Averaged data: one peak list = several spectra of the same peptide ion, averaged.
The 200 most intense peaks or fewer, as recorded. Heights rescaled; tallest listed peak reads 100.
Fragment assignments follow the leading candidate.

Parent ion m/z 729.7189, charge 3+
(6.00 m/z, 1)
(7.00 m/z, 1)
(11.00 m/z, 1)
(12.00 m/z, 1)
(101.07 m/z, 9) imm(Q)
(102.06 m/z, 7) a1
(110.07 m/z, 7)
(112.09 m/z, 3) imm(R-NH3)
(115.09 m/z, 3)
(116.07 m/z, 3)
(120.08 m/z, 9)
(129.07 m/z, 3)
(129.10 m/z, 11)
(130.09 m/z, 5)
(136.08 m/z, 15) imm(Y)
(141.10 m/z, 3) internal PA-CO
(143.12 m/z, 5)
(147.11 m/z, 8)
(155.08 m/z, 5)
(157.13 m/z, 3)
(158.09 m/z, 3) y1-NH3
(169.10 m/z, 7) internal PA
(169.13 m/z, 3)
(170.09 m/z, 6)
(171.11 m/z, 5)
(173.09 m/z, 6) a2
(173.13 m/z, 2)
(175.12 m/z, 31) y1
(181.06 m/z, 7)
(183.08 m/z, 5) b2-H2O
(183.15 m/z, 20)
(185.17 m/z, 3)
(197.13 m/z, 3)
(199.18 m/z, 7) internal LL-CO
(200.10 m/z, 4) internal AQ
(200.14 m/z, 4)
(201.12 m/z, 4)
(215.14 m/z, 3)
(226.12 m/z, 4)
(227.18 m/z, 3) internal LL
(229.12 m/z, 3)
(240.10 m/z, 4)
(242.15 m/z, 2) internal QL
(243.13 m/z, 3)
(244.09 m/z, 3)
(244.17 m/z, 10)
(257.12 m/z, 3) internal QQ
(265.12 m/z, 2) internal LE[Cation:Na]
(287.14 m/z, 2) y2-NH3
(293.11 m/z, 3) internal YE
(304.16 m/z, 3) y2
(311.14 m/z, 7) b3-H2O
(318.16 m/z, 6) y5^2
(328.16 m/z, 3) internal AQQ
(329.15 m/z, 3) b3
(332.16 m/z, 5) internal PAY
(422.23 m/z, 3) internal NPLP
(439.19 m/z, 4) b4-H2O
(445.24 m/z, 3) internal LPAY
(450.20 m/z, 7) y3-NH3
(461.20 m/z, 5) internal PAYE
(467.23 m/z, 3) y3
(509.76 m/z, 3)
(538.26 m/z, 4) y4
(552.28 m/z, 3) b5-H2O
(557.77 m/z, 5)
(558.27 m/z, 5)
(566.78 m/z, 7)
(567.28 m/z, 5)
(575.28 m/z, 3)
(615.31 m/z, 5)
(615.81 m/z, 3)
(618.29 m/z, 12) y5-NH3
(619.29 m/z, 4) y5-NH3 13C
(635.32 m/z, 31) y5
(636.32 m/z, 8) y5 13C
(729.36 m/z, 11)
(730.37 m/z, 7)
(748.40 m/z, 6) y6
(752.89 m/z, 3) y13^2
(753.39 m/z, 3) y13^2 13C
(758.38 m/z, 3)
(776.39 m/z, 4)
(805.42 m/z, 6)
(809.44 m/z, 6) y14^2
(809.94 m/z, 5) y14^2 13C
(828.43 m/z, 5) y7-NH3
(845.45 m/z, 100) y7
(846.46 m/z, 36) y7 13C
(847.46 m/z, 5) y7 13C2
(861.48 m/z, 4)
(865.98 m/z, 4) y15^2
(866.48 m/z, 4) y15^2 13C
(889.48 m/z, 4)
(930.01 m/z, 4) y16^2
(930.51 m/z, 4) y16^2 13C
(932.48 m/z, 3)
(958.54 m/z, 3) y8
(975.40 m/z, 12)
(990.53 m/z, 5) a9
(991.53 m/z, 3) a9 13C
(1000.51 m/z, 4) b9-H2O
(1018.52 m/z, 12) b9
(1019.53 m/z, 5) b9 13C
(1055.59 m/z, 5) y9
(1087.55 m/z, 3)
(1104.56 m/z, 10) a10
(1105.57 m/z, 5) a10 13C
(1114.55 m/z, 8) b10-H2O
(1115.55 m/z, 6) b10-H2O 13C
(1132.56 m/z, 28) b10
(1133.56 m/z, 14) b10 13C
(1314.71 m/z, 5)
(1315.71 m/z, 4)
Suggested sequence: EAQQLLALENPLPLPAYER and a sodium ion in place of a proton (+21.982 Da), position not fixed by the fragments
Chance of being right: 99%
Source protein: Glycine--tRNA ligase alpha subunit (glyQ, P00960)
Position in protein: 229-247
Species: Escherichia coli

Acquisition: Source organism: Escherichia coli. Fragmentation was carried out by HCD.